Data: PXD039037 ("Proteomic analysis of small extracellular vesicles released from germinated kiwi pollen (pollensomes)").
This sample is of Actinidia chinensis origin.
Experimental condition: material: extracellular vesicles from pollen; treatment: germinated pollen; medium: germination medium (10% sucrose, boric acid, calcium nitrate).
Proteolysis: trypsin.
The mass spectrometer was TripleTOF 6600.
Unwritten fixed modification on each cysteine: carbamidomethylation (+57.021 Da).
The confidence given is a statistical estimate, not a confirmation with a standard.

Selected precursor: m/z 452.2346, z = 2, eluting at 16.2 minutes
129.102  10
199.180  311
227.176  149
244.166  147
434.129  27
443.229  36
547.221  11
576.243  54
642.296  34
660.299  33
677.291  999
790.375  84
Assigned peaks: 244.17 = y(2), 576.24 = y(5), 677.29 = y(6), 790.38 = y(7), 227.18 = b(2), 660.30 = b(6), 129.10 = y(1)-18, 642.30 = b(6)-18, 199.18 = a(2), 443.23 = precursor-18^2
Match: IITGCDPK, probability 0.99
Calculated monoisotopic mass: 902.4532 Da
Mass error: +1.7 ppm
Cleavages seen: 4 of 7
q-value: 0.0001
Observed mass: 902.455 Da
Order not shown by the fragments: G4-D6, P7-K8